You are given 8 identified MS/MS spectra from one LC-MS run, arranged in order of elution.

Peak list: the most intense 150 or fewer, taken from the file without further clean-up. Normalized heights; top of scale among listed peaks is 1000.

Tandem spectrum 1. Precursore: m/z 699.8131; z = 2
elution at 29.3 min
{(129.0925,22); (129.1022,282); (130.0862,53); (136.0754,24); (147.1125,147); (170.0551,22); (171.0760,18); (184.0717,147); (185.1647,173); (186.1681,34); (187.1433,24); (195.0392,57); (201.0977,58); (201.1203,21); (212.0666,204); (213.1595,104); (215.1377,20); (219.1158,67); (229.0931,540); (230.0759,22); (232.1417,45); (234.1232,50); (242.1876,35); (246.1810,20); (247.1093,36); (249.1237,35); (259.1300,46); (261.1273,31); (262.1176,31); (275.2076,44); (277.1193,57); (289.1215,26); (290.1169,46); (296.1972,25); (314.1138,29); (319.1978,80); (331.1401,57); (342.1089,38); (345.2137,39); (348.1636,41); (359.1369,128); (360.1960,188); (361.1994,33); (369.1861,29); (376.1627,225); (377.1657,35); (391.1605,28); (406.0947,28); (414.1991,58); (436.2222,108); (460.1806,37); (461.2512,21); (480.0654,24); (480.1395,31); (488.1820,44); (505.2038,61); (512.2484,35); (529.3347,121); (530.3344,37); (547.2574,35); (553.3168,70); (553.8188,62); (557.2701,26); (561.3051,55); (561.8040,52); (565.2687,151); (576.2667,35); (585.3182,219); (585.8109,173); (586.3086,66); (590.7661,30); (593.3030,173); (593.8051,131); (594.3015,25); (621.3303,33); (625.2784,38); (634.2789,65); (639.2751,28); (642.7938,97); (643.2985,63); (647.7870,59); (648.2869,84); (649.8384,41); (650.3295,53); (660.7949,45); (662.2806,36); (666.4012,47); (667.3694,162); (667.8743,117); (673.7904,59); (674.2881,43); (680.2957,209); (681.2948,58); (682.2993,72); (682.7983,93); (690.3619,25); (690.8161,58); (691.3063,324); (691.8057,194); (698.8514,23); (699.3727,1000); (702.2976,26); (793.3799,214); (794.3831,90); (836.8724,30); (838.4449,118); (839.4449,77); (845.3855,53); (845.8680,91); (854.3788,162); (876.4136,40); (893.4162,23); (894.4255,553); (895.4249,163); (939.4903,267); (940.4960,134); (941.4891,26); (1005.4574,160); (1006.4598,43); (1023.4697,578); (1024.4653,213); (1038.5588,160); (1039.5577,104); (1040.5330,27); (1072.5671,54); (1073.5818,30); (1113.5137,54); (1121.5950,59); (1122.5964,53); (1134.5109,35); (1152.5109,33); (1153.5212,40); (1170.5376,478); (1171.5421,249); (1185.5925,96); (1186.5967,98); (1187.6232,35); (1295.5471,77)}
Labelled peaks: 129.10: y1-H2O, 130.09: y1-NH3, 147.11: y1, 187.14: int TL-CO, 201.10: a2, 212.07: b2-NH3, 215.14: int TL, 229.09: b2, 234.12: int NF-CO, 249.12: int FE-CO, 262.12: int NF, 275.21: y2, 277.12: int FE, 290.12: int C[+58.0055]K, 348.16: a3, 359.14: b3-NH3, 376.16: b3, 377.17: b3 13C, 391.16: int NFE, 406.09: int DEC[+58.0055], 436.22: y3, 488.18: b4-NH3, 505.20: b4, 547.26: y4-H2O, 565.27: y4, 634.28: y10-NH3++, 642.79: y10++, 643.30: y10++ 13C, 662.28: y5-H2O, 680.30: y5, 681.29: y5 13C, 690.82: precursor-H2O++, 691.31: precursor-NH3++, 691.81: precursor-NH3++ 13C, 793.38: y6, 794.38: y6 13C, 876.41: y7-H2O, 894.43: y7, 895.42: y7 13C, 1005.46: y8-H2O, 1006.46: y8-H2O 13C, 1023.47: y8, 1024.47: y8 13C, 1152.51: y9-H2O, 1153.52: y9-NH3, 1170.54: y9, 1171.54: y9 13C
Putative peptide: NNFETLDEC[+58.0055]KK
ID confidence: probable
Neutral mass: 1397.612 Da

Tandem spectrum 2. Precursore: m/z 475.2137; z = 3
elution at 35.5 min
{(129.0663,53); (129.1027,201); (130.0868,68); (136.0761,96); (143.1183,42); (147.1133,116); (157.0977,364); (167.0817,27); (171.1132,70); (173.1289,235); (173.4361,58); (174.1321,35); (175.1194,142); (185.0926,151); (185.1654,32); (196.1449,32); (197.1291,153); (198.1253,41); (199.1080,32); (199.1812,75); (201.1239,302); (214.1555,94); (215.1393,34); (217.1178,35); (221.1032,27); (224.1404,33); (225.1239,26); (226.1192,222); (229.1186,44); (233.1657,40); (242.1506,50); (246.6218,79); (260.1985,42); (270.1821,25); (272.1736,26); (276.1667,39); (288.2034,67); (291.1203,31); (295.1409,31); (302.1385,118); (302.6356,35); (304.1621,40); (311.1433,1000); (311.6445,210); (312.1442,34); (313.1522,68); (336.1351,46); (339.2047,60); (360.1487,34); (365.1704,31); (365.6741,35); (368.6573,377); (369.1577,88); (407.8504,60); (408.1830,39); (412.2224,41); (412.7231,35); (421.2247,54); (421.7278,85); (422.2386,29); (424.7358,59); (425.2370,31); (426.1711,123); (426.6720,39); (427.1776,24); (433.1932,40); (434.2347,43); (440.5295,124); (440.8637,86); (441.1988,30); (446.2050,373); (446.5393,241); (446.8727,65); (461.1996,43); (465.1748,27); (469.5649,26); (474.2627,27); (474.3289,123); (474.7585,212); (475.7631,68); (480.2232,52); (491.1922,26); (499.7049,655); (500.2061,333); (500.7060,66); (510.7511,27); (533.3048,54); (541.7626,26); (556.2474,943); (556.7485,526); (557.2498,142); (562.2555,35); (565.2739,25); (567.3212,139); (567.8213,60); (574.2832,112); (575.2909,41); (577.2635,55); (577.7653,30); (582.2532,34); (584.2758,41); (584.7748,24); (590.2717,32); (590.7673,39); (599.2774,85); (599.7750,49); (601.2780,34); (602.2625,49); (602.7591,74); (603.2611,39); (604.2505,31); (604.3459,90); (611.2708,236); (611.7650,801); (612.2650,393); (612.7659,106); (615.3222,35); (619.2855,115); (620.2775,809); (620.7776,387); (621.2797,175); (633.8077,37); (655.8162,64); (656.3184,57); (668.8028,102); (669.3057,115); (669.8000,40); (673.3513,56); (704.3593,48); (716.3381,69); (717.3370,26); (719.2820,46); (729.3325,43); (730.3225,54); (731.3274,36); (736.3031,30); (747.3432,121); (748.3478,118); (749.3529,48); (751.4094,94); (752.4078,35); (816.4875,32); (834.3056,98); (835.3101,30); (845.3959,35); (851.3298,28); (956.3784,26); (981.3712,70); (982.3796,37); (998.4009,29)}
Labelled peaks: 157.10: a2, 167.08: b2-H2O, 175.12: y1, 185.09: b2, 198.13: int PQ-CO, 214.16: int QI-CO, 226.12: int PQ, 242.15: int QI, 246.62: y3++, 295.14: b3-H2O, 302.14: y4-H2O++, 302.64: y4-H2O++ 13C, 311.14: y4++, 311.64: y4++ 13C, 312.14: y4++ 13C2, 313.15: b3, 336.14: y2, 339.20: int PQI, 368.66: y5++, 369.16: y5++ 13C, 426.17: y6++, 426.67: y6++ 13C, 427.18: y6++ 13C2, 446.21: y10+++, 446.54: y10+++ 13C, 446.87: y10+++ 13C2, 491.19: y7-NH3++, 499.70: y7++, 500.21: y7++ 13C, 500.71: y7++ 13C2, 556.25: y8++, 556.75: y8++ 13C, 557.25: y8++ 13C2, 603.26: y4-H2O, 604.25: y4-NH3, 611.27: y9-H2O++, 611.77: y9-NH3++, 612.27: y9-NH3++ 13C, 612.77: y9-NH3++ 13C2, 620.28: y9++, 620.78: y9++ 13C, 621.28: y9++ 13C2, 668.80: y10++, 669.31: y10++ 13C, 669.80: y10++ 13C2, 719.28: y5-NH3, 736.30: y5, 834.31: y6-NH3, 835.31: y6-NH3 13C, 851.33: y6, 981.37: y7-NH3, 982.38: y7-NH3 13C, 998.40: y7
Putative peptide: SPQIFDDERC[+58.0055]R
ID confidence: probable
Neutral mass: 1422.619 Da

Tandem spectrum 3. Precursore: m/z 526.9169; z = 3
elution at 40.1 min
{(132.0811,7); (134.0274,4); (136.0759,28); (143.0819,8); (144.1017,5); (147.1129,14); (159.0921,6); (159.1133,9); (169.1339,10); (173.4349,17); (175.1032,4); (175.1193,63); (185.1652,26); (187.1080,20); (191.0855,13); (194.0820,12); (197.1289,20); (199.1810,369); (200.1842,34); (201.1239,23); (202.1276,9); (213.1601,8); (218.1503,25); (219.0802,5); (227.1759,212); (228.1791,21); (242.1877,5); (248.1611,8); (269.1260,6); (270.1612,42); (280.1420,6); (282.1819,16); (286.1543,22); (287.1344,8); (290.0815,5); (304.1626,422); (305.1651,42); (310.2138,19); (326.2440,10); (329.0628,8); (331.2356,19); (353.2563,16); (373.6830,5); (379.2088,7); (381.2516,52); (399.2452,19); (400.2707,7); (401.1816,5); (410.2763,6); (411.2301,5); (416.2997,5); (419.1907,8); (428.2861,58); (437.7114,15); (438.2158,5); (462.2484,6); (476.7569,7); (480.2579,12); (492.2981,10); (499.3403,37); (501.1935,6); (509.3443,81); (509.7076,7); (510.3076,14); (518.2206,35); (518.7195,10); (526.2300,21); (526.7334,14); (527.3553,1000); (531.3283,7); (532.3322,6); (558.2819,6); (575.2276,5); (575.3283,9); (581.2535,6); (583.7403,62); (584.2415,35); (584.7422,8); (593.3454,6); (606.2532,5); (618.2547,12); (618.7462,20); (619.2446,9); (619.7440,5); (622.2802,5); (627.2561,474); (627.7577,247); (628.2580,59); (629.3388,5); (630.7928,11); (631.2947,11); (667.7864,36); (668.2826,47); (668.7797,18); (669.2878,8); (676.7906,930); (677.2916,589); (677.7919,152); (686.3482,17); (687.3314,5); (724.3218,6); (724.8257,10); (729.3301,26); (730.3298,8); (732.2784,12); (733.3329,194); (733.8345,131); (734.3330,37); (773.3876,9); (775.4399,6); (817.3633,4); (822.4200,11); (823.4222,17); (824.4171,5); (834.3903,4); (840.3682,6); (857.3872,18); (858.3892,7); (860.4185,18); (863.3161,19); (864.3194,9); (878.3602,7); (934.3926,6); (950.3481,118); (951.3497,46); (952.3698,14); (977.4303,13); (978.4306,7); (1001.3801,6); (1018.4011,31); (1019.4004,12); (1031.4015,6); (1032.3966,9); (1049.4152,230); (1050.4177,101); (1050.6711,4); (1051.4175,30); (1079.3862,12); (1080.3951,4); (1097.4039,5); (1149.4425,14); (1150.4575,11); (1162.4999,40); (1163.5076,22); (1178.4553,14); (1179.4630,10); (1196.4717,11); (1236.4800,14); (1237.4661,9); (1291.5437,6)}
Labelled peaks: 159.11: int VS-CO, 175.12: y1, 185.17: int LV-CO, 187.11: int VS, 191.09: int SM-CO, 199.18: a2, 200.18: a2 13C, 213.16: int LV, 219.08: int SM, 227.18: b2, 228.18: b2 13C, 286.15: y2-H2O, 287.13: y2-NH3, 290.08: int C[+58.0055]Q, 304.16: y2, 305.17: y2 13C, 326.24: b3, 373.68: y6++, 401.18: y3-H2O, 419.19: y3, 437.71: y7++, 438.22: y7++ 13C, 509.71: y8-NH3++, 518.22: y8++, 518.72: y8++ 13C, 575.23: y9-NH3++, 583.74: y9++, 584.24: y9++ 13C, 584.74: y9++ 13C2, 618.25: y10-H2O++, 618.75: y10-NH3++, 619.24: y10-NH3++ 13C, 619.74: y10-NH3++ 13C2, 627.26: y10++, 627.76: y10++ 13C, 628.26: y10++ 13C2, 667.79: y11-H2O++, 668.28: y11-NH3++, 668.78: y11-NH3++ 13C, 669.29: y11-NH3++ 13C2, 676.79: y11++, 677.29: y11++ 13C, 677.79: y11++ 13C2, 724.32: y12-H2O++, 724.83: y12-NH3++, 729.33: y6-NH3, 730.33: y6-NH3 13C, 733.33: y12++, 733.83: y12++ 13C, 734.33: y12++ 13C2, 857.39: y7-NH3, 858.39: y7-NH3 13C, 1018.40: y8-NH3, 1019.40: y8-NH3 13C, 1149.44: y9-NH3, 1150.46: y9-NH3 13C, 1236.48: y10-NH3, 1237.47: y10-NH3 13C
Putative peptide: LLVSMC[+58.0055]QGNRDER
ID confidence: probable
Neutral mass: 1577.729 Da
Likely interfering peptide: AAHVTIQSSGAFYTK, charge 3, m/z 527.61; its peaks: 143.08: b2, 147.11: y1, 248.16: y2, 280.14: b3, 379.21: b4, 411.23: y3, 480.26: b5, 593.35: b6, 629.34: y5, 686.35: y6, 773.39: y7, 860.42: y8

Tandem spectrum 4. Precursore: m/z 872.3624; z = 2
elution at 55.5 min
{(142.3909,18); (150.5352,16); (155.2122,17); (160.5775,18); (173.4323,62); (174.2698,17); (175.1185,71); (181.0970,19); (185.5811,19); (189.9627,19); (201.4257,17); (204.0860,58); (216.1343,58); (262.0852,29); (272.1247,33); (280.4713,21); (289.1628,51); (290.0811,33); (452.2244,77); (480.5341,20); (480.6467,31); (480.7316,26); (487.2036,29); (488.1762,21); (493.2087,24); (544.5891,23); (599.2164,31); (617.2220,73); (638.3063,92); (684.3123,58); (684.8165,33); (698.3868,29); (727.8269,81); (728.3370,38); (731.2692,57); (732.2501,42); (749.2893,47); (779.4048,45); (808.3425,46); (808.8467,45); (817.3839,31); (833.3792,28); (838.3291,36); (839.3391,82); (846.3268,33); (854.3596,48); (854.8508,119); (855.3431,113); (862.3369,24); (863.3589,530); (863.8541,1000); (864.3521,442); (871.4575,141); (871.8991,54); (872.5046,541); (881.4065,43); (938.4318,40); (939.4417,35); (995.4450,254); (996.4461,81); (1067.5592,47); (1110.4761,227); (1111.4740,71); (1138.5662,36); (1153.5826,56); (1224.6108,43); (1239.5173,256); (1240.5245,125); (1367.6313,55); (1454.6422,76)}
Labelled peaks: 175.12: y1, 216.13: int SK, 262.09: a2, 289.16: y2, 290.08: b2, 452.22: y3, 487.20: b4-H2O, 488.18: b4-NH3, 617.22: b5-NH3, 638.31: y4, 684.31: y11++, 684.82: y11++ 13C, 727.83: y12++, 728.34: y12++ 13C, 731.27: b6-H2O, 732.25: b6-NH3, 749.29: b6, 808.34: y13++, 808.85: y13++ 13C, 863.36: precursor-H2O++, 863.85: precursor-NH3++, 864.35: precursor-NH3++ 13C, 881.41: y6, 938.43: y7, 939.44: y7 13C, 995.45: y8, 996.45: y8 13C, 1110.48: y9, 1111.47: y9 13C, 1239.52: y10, 1240.52: y10 13C, 1367.63: y11, 1454.64: y12
Putative peptide: QC[+58.0055]SKEDGGGWWYNR
ID confidence: probable
Neutral mass: 1742.710 Da

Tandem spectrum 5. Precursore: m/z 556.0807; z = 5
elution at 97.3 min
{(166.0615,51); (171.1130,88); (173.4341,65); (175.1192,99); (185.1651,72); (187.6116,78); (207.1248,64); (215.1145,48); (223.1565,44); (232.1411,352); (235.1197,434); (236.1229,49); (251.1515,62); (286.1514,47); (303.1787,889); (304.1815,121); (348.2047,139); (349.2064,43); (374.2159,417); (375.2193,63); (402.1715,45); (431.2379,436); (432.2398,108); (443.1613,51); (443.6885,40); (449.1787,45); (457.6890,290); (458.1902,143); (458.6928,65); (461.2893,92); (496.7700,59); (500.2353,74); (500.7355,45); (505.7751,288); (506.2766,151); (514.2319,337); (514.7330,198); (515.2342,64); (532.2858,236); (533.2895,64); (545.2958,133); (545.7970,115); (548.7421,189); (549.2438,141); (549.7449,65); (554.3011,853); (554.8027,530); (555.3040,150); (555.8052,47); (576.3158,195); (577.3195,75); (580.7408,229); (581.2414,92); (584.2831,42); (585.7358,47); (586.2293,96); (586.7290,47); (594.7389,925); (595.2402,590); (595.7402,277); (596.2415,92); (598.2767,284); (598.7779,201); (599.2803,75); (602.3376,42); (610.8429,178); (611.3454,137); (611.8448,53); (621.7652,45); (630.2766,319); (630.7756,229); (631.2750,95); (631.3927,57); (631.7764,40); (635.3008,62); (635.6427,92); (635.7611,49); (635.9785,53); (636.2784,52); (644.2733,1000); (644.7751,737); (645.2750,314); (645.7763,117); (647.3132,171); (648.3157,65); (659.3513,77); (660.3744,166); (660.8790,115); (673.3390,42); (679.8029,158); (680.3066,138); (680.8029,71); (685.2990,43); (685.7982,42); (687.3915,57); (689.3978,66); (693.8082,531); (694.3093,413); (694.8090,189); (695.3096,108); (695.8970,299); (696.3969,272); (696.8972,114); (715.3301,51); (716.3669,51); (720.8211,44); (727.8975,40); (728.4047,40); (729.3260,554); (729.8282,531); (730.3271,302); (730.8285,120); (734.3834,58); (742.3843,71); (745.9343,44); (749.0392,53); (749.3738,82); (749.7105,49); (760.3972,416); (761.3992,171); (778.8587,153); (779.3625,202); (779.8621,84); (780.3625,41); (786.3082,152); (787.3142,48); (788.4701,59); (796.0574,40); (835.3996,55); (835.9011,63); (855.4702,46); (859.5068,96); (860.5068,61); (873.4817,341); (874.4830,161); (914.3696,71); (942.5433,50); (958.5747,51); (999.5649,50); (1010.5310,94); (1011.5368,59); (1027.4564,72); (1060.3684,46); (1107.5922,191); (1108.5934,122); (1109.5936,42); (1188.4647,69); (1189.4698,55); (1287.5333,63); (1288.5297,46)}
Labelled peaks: 171.11: int VA, 175.12: y1, 187.61: y4++, 207.12: int PH-CO, 215.11: y2-NH3, 223.16: int HI-CO, 232.14: y2, 235.12: int PH, 236.12: int PH 13C, 251.15: int HI, 286.15: y3-NH3, 303.18: y3, 304.18: y3 13C, 348.20: int LPH, 349.21: int LPH 13C, 374.22: y4, 375.22: y4 13C, 431.24: y5, 432.24: y5 13C, 449.18: b7-NH3++, 457.69: b7++, 458.19: b7++ 13C, 458.69: b7++ 13C2, 461.29: int LPHI, 496.77: y10-H2O++, 505.78: y10++, 506.28: y10++ 13C, 514.23: b8++, 514.73: b8++ 13C, 515.23: b8++ 13C2, 532.29: y6, 533.29: y6 13C, 545.30: y11-H2O++, 545.80: y11-H2O++ 13C, 554.30: y11++, 554.80: y11++ 13C, 555.30: y11++ 13C2, 555.81: y11++ 13C3, 576.32: int PHILD, 577.32: int PHILD 13C, 585.74: b9-H2O++, 586.23: b9-NH3++, 586.73: b9-NH3++ 13C, 594.74: b9++, 595.24: b9++ 13C, 595.74: b9++ 13C2, 596.24: b9++ 13C3, 610.84: y12++, 611.35: y12++ 13C, 611.84: y12++ 13C2, 635.76: b10-NH3++, 644.27: b10++, 644.78: b10++ 13C, 645.28: b10++ 13C2, 645.78: b10++ 13C3, 647.31: y7, 648.32: y7 13C, 660.37: y13++, 660.88: y13++ 13C, 685.30: b11-NH3++, 685.80: b11-NH3++ 13C, 693.81: b11++, 694.31: b11++ 13C, 694.81: b11++ 13C2, 695.31: b11++ 13C3, 695.90: y14++, 696.40: y14++ 13C, 696.90: y14++ 13C2, 729.33: b12++, 729.83: b12++ 13C, 730.33: b12++ 13C2, 730.83: b12++ 13C3, 742.38: y8-H2O, 749.04: b19+++, 749.37: b19+++ 13C, 749.71: b19+++ 13C2, 760.40: y8, 761.40: y8 13C, 778.86: b13++, 779.36: b13++ 13C, 779.86: b13++ 13C2, 780.36: b13++ 13C3, 786.31: b6, 787.31: b6 13C, 835.40: b14++, 835.90: b14++ 13C, 855.47: y9-H2O, 873.48: y9, 874.48: y9 13C, 914.37: b7, 1027.46: b8, 1107.59: y11, 1108.59: y11 13C, 1109.59: y11 13C2, 1188.46: b9, 1189.47: b9 13C, 1287.53: b10, 1288.53: b10 13C
Putative peptide: KTC[+58.0055]EEHQLC[+58.0055]VVAVLPHILDTGAAGR
ID confidence: probable
Neutral mass: 2775.367 Da

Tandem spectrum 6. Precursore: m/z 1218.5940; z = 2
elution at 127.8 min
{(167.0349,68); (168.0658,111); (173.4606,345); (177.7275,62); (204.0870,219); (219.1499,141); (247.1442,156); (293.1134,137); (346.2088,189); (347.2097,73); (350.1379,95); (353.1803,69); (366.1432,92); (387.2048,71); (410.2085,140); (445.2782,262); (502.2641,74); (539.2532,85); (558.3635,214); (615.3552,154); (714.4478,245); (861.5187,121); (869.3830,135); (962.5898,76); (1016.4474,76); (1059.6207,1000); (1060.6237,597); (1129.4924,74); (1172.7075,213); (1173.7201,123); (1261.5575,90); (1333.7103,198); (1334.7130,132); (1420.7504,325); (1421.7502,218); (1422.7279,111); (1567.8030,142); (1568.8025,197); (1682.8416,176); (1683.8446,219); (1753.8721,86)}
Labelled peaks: 219.15: a2, 247.14: b2, 293.11: int YE, 346.21: y3, 347.21: y3 13C, 350.14: int YEG, 410.21: b3, 445.28: y4, 502.26: int PTFGV, 539.25: b4, 558.36: y5, 615.36: int PTFGVI, 714.45: y7, 861.52: y8, 869.38: b8, 962.59: y9, 1016.45: b9, 1059.62: y10, 1060.62: y10 13C, 1172.71: y11, 1173.72: y11 13C, 1333.71: y12, 1334.71: y12 13C, 1420.75: y13, 1421.75: y13 13C, 1567.80: y14, 1568.80: y14 13C, 1682.84: y15, 1683.84: y15 13C, 1753.87: y16
Putative peptide: FVYEGSADFSC[+58.0055]LPTFGVIVAQK
ID confidence: probable
Neutral mass: 2435.173 Da

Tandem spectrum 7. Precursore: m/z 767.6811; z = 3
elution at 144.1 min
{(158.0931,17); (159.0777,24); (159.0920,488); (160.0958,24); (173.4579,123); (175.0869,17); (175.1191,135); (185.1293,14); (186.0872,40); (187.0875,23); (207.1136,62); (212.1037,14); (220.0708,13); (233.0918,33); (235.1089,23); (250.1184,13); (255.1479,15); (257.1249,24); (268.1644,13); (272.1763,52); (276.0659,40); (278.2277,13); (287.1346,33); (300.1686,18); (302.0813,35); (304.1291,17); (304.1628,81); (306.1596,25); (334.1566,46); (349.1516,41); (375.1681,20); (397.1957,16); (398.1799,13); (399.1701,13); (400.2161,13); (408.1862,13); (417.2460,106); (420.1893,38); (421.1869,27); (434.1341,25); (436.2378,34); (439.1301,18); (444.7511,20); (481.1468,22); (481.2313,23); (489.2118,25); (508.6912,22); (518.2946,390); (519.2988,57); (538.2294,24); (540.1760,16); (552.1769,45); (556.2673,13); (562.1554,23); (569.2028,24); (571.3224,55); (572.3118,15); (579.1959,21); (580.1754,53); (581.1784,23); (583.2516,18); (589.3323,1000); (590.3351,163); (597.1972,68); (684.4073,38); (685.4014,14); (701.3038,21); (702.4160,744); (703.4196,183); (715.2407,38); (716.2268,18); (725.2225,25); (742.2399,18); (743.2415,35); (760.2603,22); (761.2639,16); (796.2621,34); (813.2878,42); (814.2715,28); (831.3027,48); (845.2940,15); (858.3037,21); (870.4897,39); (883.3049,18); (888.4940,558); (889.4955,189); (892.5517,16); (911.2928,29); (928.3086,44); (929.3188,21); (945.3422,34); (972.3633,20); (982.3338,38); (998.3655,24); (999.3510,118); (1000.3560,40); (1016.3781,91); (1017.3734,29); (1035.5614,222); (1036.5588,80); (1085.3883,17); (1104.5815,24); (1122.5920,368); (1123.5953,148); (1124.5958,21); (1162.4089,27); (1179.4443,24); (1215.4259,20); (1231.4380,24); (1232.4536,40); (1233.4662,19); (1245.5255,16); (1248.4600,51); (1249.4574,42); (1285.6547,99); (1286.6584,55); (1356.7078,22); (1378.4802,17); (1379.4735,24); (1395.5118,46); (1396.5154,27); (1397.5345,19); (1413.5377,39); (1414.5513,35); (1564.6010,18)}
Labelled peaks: 158.09: y1-NH3, 159.08: b2, 159.09: immonium W, 160.10: immonium W 13C, 175.12: y1, 185.13: int LA, 186.09: int AN, 207.11: int YA-CO, 235.11: int YA, 257.12: int ANA, 272.18: int WL-CO, 276.07: int C[+58.0055]N, 287.13: y2-NH3, 300.17: int WL, 302.08: b3-H2O, 304.16: y2, 306.16: int FW-CO, 334.16: int FW, 349.15: int YAN, 400.22: y3-NH3, 417.25: y3, 420.19: int YANA, 421.19: int SFW, 434.13: b4, 436.24: y7-NH3++, 439.13: int C[+58.0055]NY, 444.75: y7++, 518.29: y4, 519.30: y4 13C, 540.18: int TC[+58.0055]NY, 569.20: a5, 571.32: y5-H2O, 580.18: b5-NH3, 581.18: b5-NH3 13C, 589.33: y5, 590.34: y5 13C, 597.20: b5, 684.41: y6-H2O, 685.40: y6-H2O 13C, 702.42: y6, 703.42: y6 13C, 743.24: b6-NH3, 760.26: b6, 761.26: b6 13C, 813.29: b7-H2O, 814.27: b7-NH3, 831.30: b7, 870.49: y7-H2O, 888.49: y7, 889.50: y7 13C, 928.31: b8-NH3, 929.32: b8-NH3 13C, 945.34: b8, 998.37: b9-H2O, 999.35: b9-NH3, 1000.36: b9-NH3 13C, 1016.38: b9, 1017.37: b9 13C, 1035.56: y8, 1036.56: y8 13C, 1104.58: y9-H2O, 1122.59: y9, 1123.60: y9 13C, 1124.60: y9 13C2, 1162.41: b10-NH3, 1179.44: b10, 1248.46: b11-H2O, 1249.46: b11-H2O 13C, 1285.65: y10, 1286.66: y10 13C, 1356.71: y11, 1413.54: b12, 1414.55: b12 13C
Putative peptide: GTC[+58.0055]NYYANAYSFWLATIER
ID confidence: probable
Neutral mass: 2300.021 Da

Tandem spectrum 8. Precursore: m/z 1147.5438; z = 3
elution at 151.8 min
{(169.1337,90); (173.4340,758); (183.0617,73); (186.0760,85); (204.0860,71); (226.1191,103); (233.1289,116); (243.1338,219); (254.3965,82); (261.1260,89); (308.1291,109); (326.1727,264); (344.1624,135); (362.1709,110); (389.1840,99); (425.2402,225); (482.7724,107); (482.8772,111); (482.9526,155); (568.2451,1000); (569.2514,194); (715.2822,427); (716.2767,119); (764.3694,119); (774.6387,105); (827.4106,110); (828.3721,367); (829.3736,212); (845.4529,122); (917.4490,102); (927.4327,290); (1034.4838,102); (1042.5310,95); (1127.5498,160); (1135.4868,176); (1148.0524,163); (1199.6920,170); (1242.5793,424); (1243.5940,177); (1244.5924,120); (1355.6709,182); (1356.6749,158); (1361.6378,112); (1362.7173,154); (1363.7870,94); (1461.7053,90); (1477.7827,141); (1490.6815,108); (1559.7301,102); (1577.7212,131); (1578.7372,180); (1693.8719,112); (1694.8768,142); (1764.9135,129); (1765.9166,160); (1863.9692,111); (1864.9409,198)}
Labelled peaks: 226.12: int PQ, 233.13: int PY-CO, 243.13: b2, 261.13: int PY, 308.13: y2, 344.16: int PYT-H2O, 362.17: int PYT, 389.18: int PQY, 568.25: y4, 569.25: y4 13C, 715.28: y5, 716.28: y5 13C, 764.37: y6-CH4SO, 828.37: y6, 829.37: y6 13C, 845.45: b7, 927.43: y7, 1042.53: b10-H2O, 1127.55: y9, 1242.58: y10, 1243.59: y10 13C, 1244.59: y10 13C2, 1355.67: y11, 1356.67: y11 13C, 1361.64: b13, 1490.68: b14, 1559.73: b15-H2O, 1577.72: b15, 1578.74: b15 13C
Putative peptide: LELPQYTASGSDVESPYTFIDSLVLM[+15.9949]PYC[+58.0055]K
ID confidence: probable
Neutral mass: 3439.610 Da

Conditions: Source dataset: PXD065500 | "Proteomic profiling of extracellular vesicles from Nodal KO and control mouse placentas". Sample origin: Mus musculus. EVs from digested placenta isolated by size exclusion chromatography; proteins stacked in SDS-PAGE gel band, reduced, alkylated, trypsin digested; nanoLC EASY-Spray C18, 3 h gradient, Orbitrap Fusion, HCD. Sample details: material: placental extracellular vesicles; time: embryonic day 10.5; extract: size exclusion chromatography EVs, gel band. The protease here was trypsin. Run on Orbitrap Fusion.